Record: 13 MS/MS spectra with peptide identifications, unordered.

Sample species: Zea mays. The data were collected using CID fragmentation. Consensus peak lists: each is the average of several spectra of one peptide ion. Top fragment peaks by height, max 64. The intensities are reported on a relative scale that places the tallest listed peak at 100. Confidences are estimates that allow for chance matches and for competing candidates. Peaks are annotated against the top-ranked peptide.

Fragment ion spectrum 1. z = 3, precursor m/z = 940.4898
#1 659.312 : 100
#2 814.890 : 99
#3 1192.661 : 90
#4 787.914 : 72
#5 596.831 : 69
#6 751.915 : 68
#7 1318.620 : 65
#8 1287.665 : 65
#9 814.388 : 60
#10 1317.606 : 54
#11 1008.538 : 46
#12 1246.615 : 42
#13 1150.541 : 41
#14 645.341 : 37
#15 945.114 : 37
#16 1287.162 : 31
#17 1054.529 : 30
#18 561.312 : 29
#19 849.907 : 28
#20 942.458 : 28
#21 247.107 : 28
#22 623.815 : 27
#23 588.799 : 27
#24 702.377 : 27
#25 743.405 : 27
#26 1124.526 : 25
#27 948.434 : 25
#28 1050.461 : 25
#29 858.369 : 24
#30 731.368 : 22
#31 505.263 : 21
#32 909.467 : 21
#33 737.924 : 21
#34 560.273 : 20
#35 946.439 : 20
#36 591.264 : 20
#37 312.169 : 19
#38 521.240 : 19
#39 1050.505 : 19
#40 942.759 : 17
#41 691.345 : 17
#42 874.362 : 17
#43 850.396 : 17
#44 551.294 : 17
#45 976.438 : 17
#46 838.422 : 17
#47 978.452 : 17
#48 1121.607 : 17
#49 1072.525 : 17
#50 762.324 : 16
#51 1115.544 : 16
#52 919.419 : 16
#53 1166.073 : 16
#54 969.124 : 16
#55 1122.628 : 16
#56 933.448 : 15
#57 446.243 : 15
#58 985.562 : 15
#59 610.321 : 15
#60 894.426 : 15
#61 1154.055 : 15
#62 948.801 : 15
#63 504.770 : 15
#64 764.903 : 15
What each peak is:
247.107 → y2
446.243 → b10-18(2+)
504.770 → b11(2+)
551.294 → b6
561.312 → b12(2+)
596.831 → b13(2+)
645.341 → b14(2+)
659.312 → y12(2+)
702.377 → b15(2+)
743.405 → b16-17(2+)
751.915 → b16(2+)
814.388 → y15(2+)
814.890 → y15(2+) isotope
838.422 → b9
849.907 → y16(2+)
850.396 → y16(2+) isotope
909.467 → b10
1008.538 → b11
1050.461 → y9
1121.607 → b12
1122.628 → b12 isotope
1192.661 → b13
1287.162 → b26(2+)
1287.665 → b26(2+) isotope
1317.606 → y12
1318.620 → y12 isotope
Call: LSVGHGSTVAVIAPNVPAVYEAHFGVPM [0.90]
Molecular formula: C129H199N33O36S
Residues the ladder does not order: L1-G6, S7-V9, P17-V19, Y20-V26, P27-M28

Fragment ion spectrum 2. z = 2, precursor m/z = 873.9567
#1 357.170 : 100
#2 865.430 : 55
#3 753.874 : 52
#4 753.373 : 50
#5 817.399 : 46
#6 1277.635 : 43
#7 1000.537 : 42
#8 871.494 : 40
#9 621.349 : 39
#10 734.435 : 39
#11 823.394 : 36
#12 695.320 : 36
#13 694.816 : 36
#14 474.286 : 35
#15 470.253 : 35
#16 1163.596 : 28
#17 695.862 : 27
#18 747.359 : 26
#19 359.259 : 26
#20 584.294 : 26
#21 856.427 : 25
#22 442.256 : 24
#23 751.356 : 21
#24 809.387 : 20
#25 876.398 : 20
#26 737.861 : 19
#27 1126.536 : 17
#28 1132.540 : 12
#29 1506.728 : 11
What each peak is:
357.170 → b3
359.259 → y3
442.256 → a4
470.253 → b4
474.286 → y4
584.294 → b5
621.349 → y5
694.816 → b11(2+)
695.320 → b11(2+) isotope
695.862 → y11(2+)
734.435 → y6
747.359 → b6
751.356 → b12(2+)
753.373 → y12(2+)
753.874 → y12(2+) isotope
817.399 → y13(2+)
865.430 → precursor-17(2+)
871.494 → y7
876.398 → b7
1000.537 → y8
1126.536 → b9
1163.596 → y9
1277.635 → y10
Call: LQDINYEHLFDLVK [0.99]
Molecular formula: C81H123N19O24
Residues the ladder does not order: V13-K14

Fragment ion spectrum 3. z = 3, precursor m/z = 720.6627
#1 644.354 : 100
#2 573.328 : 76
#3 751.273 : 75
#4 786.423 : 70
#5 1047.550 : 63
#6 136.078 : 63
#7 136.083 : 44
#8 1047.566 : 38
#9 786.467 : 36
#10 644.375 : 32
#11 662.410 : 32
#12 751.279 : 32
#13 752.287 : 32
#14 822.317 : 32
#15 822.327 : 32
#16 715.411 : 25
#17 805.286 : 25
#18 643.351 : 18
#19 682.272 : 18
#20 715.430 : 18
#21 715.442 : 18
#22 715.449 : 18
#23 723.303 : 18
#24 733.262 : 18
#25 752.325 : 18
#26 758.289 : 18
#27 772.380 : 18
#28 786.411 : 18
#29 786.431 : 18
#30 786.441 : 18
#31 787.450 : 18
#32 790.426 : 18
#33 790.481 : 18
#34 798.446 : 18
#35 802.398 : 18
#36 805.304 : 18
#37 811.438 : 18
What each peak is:
136.078 → imm. Y
573.328 → y5
644.354 → y6
715.411 → y7
733.262 → b6-18
751.273 → b6
752.287 → b6 isotope
786.431 → y8
805.286 → b7-17
822.317 → b7
1047.550 → y11
Call: NIM(ox)DM(ox)NAQYGGFAAAIESPK [0.90]
Molecular formula: C92H142N24O32S2
Residues the ladder does not order: N1-N6, Q8-Y9, G10-F12, I16-K20

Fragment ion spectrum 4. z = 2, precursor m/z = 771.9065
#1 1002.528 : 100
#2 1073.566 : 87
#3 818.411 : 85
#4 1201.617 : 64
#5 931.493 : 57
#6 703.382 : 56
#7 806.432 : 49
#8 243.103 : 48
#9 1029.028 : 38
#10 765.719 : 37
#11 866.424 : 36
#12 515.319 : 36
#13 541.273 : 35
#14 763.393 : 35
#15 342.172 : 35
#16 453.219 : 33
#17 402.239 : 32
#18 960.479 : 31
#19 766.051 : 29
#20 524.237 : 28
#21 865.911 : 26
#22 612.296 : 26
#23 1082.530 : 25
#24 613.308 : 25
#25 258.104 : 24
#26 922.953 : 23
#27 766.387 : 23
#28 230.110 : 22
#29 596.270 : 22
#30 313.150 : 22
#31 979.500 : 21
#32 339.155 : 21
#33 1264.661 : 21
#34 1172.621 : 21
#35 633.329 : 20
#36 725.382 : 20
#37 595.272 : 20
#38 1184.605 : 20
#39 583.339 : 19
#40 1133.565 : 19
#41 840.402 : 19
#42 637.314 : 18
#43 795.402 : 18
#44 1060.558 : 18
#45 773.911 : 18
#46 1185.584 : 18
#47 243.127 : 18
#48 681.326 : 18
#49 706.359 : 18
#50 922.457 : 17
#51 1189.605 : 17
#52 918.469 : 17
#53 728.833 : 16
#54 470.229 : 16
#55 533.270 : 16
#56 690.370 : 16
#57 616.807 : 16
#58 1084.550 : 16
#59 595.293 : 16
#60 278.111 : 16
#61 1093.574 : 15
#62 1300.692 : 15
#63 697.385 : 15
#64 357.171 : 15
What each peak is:
243.103 → b3
342.172 → b4
357.171 → AIDG internal
402.239 → y4
470.229 → b5
515.319 → y5
524.237 → b6-17
541.273 → b6
595.272 → b7-17
612.296 → b7
697.385 → a8
703.382 → y7
706.359 → y15-17(2+)
725.382 → b8
763.393 → precursor-17(2+)
818.411 → y8
840.402 → b9
931.493 → y9
1002.528 → y10
1073.566 → y11
1184.605 → y12-17
1201.617 → y12
1300.692 → y13
Call: NGAVQAAIDGMLGLGR [0.99]
Molecular formula: C64H111N21O21S
Residues the ladder does not order: N1-A3, G10-M11, G13-R16

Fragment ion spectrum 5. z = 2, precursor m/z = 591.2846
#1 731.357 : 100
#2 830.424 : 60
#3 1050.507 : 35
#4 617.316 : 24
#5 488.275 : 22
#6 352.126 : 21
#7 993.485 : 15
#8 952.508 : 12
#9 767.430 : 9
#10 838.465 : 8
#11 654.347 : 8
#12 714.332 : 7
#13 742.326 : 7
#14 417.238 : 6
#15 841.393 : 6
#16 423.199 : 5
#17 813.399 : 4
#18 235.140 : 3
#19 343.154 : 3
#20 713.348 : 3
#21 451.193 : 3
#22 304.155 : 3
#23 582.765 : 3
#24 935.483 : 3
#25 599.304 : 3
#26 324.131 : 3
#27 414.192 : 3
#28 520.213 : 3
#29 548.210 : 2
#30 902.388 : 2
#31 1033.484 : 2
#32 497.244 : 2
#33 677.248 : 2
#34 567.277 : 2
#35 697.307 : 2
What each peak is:
304.155 → y2
324.131 → a3
343.154 → VNE internal
352.126 → b3
414.192 → VNEA internal
417.238 → y3
423.199 → a4
451.193 → b4
488.275 → y4
497.244 → y8(2+)
548.210 → b5-17
582.765 → precursor-17(2+)
599.304 → y5-18
617.316 → y5
677.248 → b6-17
713.348 → y6-18
714.332 → y6-17
731.357 → y6
813.399 → y7-17
830.424 → y7
993.485 → y8
1033.484 → y9-17
1050.507 → y9
Call: MGYVNEALER [0.99]
Molecular formula: C50H80N14O17S
Residues the ladder does not order: E9-R10

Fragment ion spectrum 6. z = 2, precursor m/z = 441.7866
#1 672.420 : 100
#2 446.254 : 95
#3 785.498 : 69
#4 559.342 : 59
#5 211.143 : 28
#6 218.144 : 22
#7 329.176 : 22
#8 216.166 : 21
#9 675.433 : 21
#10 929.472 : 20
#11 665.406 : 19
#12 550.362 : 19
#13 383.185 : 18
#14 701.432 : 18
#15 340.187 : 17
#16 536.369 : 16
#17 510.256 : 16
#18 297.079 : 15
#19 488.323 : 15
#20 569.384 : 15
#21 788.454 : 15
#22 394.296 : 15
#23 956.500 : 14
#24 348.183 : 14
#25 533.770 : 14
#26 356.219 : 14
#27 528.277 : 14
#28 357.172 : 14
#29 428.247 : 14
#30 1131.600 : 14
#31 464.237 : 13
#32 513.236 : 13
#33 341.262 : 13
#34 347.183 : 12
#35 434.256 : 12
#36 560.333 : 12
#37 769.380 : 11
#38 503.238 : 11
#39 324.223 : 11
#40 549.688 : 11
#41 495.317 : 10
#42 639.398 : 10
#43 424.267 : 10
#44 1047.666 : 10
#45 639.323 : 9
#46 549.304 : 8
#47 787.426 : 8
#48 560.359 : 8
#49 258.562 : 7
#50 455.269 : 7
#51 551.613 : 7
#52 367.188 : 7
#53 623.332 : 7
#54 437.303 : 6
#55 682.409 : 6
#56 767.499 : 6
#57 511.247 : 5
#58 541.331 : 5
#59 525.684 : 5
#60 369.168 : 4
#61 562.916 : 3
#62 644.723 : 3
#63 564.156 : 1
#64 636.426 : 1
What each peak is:
211.143 → b2
218.144 → y2
324.223 → b3
329.176 → y3-18
347.183 → y3
428.247 → y4-18
437.303 → b4
446.254 → y4
536.369 → b5
541.331 → y5-18
559.342 → y5
665.406 → b6
672.420 → y6
767.499 → y7-18
785.498 → y7
Call: PLILVEAK [0.99]
Molecular formula: C42H75N9O11
Residues the ladder does not order: A7-K8

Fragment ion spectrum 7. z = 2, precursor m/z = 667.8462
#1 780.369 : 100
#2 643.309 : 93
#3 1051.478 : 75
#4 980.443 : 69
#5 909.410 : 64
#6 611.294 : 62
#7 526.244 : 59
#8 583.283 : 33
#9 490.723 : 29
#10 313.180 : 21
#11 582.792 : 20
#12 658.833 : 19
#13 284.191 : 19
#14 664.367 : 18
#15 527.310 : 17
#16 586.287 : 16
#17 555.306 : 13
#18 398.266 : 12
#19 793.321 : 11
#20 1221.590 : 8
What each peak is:
284.191 → b3
313.180 → GIAA internal
490.723 → y8(2+)
526.244 → y9(2+)
527.310 → a6
555.306 → b6
582.792 → y10(2+)
586.287 → y4
611.294 → y11(2+)
643.309 → y5
658.833 → precursor-18(2+)
780.369 → y6
909.410 → y7
980.443 → y8
1051.478 → y9
1221.590 → y11
Call: LGIAAEHGYFTR [0.99]
Molecular formula: C61H91N17O17
Residues the ladder does not order: Y9-R12

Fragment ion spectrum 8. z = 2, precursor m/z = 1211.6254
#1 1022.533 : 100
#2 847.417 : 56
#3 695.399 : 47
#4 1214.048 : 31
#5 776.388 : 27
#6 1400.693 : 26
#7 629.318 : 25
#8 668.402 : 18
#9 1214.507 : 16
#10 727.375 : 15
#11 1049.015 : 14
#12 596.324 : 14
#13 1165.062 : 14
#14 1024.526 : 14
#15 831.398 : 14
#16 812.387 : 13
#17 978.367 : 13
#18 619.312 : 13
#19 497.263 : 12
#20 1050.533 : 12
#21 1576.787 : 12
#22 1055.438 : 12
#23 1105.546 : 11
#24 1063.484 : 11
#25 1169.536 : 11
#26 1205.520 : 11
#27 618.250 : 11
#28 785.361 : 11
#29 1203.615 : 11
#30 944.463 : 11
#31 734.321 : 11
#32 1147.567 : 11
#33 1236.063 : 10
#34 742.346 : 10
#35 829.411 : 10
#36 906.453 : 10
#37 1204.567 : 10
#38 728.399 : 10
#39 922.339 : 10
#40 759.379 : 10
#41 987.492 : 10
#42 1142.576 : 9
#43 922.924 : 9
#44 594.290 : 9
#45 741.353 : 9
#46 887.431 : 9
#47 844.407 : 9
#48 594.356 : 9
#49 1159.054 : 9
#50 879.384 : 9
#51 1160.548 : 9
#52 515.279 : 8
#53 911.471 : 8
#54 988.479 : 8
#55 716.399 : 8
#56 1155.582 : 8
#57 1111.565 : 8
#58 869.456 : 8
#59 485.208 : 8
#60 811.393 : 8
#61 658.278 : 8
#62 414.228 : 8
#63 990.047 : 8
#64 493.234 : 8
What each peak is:
414.228 → b4
497.263 → b5-18
515.279 → b5
629.318 → b6
727.375 → y6
759.379 → b7-17
776.388 → b7
811.393 → y7-17
829.411 → b8-18
847.417 → b8
944.463 → b9
1022.533 → y9
1400.693 → b13
1576.787 → b15-18
Call: NVLSTNFAPVDELPPTPC(cam)PVVR [0.90]
Molecular formula: C108H172N28O33S
Residues the ladder does not order: N1-S4, V10-L13, P14-T16, P17-R22

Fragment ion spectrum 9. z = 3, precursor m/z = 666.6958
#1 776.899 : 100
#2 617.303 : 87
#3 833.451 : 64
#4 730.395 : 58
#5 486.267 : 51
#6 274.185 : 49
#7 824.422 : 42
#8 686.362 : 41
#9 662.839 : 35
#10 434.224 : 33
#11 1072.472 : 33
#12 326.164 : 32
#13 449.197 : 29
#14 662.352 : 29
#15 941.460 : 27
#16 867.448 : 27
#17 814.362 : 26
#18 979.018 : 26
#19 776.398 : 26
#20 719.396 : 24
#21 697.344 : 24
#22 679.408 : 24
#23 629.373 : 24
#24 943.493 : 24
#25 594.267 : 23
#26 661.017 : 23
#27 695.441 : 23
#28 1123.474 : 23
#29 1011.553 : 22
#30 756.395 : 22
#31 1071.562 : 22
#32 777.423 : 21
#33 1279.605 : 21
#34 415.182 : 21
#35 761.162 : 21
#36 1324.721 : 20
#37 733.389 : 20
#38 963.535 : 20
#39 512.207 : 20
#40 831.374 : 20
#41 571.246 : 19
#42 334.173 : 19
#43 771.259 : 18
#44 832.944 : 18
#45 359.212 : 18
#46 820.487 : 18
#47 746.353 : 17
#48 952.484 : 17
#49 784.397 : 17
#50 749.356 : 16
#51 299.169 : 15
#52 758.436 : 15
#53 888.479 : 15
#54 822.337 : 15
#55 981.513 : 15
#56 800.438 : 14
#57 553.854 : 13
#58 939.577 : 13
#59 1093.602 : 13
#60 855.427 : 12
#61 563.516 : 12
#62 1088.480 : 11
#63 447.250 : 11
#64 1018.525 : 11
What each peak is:
274.185 → y2
334.173 → b3
434.224 → y7(2+)
447.250 → b4
449.197 → GYLD internal
486.267 → y4
617.303 → y5
661.017 → precursor-17(3+)
662.352 → y11(2+)
730.395 → y6
776.398 → y13(2+)
824.422 → y14-17(2+)
832.944 → y14(2+)
867.448 → y7
1018.525 → b9
1093.602 → y9
Call: LGYLDLETLLHIMPDVR [0.99]
Molecular formula: C91H148N22O26S
Residues the ladder does not order: L1-Y3, D5-L6, E7-T8, P14-D15, V16-R17

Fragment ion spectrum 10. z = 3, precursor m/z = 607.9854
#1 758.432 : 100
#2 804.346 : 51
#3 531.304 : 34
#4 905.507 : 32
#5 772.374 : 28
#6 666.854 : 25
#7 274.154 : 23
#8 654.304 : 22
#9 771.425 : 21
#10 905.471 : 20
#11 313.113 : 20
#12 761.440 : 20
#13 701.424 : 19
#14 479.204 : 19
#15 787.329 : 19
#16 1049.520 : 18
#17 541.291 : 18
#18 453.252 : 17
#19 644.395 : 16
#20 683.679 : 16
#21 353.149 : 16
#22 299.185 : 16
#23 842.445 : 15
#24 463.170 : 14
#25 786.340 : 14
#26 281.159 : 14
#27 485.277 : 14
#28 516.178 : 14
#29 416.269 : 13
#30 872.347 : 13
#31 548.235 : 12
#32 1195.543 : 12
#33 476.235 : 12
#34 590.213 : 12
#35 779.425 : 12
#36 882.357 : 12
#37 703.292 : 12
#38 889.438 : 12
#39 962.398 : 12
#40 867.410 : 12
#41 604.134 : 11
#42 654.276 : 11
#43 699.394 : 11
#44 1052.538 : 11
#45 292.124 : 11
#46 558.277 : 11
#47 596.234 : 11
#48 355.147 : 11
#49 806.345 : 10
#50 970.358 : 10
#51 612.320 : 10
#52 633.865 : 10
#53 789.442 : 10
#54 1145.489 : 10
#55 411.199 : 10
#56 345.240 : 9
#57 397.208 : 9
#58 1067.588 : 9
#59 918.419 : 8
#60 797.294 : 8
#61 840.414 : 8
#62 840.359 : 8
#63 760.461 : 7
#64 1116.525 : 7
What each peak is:
345.240 → y3
416.269 → y4
453.252 → y9(2+)
531.304 → y5
644.395 → y6
701.424 → y7
758.432 → y8
786.340 → b7-18
787.329 → b7-17
804.346 → b7
905.507 → y9
Call: LTQMNTDLFGGIDAVVK [0.90]
Molecular formula: C80H132N20O26S
Residues the ladder does not order: L1-D7, V15-K17

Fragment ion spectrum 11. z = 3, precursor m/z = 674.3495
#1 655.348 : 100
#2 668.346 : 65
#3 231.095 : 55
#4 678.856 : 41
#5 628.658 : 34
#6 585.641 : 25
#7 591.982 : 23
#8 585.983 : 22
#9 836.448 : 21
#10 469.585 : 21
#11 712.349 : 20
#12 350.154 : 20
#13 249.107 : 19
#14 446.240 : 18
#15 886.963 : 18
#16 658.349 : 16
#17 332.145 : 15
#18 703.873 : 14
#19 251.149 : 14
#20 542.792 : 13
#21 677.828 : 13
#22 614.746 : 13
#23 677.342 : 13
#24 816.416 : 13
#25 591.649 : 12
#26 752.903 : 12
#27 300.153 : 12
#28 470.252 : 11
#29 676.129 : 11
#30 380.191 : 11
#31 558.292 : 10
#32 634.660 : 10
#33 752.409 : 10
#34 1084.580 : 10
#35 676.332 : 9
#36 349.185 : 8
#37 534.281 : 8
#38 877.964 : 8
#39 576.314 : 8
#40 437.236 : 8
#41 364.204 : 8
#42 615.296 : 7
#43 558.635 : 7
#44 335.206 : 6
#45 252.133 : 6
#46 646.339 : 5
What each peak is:
231.095 → y2-18
249.107 → y2
251.149 → b2
332.145 → y3-18
350.154 → y3
380.191 → b3
470.252 → b8-17(2+)
534.281 → b9-17(2+)
542.792 → b9(2+)
615.296 → y6
646.339 → b12-18(2+)
655.348 → b12(2+)
668.346 → precursor-18(3+)
703.873 → b13(2+)
712.349 → y7
752.409 → b14(2+)
752.903 → b14(2+) isotope
836.448 → b16(2+)
877.964 → b17-18(2+)
886.963 → b17(2+)
1084.580 → b9
Call: LHESFKTIQPGAPPPATET [0.90]
Molecular formula: C91H141N23O29
Residues the ladder does not order: L1-H2, S4-Q9, P10-A12, P15-A16, E18-T19

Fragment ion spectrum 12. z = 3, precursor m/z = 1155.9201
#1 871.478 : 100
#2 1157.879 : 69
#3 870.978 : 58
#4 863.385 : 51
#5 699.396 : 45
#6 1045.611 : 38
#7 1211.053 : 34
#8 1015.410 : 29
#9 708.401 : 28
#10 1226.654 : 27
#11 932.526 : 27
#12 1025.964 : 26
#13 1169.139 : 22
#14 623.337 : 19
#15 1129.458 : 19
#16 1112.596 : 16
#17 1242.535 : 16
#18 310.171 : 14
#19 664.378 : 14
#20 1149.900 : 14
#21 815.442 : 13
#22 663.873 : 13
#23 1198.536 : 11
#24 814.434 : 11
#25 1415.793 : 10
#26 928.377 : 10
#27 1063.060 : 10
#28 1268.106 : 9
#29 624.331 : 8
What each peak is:
310.171 → y2
663.873 → b12-18(2+)
664.378 → b12-17(2+)
699.396 → b13-18(2+)
708.401 → b13(2+)
814.434 → b15(2+)
863.385 → y16(2+)
870.978 → b16(2+)
871.478 → b16(2+) isotope
928.377 → y8
932.526 → b8
1015.410 → y9
1025.964 → y19(2+)
1045.611 → b9
1063.060 → b20(2+)
1112.596 → b21(2+)
1129.458 → y10
1149.900 → precursor-18(3+)
1169.139 → b22(2+)
1211.053 → y23(2+)
1242.535 → y11
1415.793 → b13
Call: MLHLQPVIIPTTAPDIPASEVLNSDDSDSVYK [0.90]
Molecular formula: C153H245N37O52S
Residues the ladder does not order: M1-I8, P10-A13, P14-D15, P17-E20, D25-V30, Y31-K32

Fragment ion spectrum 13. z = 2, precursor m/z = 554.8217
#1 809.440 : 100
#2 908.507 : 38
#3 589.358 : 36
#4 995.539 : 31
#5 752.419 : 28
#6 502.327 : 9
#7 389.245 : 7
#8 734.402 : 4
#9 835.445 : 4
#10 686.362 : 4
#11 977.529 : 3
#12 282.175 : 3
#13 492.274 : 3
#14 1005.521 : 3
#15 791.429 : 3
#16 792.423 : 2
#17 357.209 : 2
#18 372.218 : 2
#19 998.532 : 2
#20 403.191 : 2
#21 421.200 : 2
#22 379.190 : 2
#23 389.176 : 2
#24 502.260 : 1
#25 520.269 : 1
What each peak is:
282.175 → b3-18
357.209 → b4
372.218 → y3-17
389.245 → y3
421.200 → GYSI internal
492.274 → a5
502.260 → b5-18
502.327 → y4
520.269 → b5
589.358 → y5
734.402 → y6-18
752.419 → y6
791.429 → y7-18
792.423 → y7-18 isotope
809.440 → y7
908.507 → y8
977.529 → y9-18
995.539 → y9
Call: LSVGYSILTR [0.99]
Molecular formula: C50H85N13O15
Residues the ladder does not order: L8-R10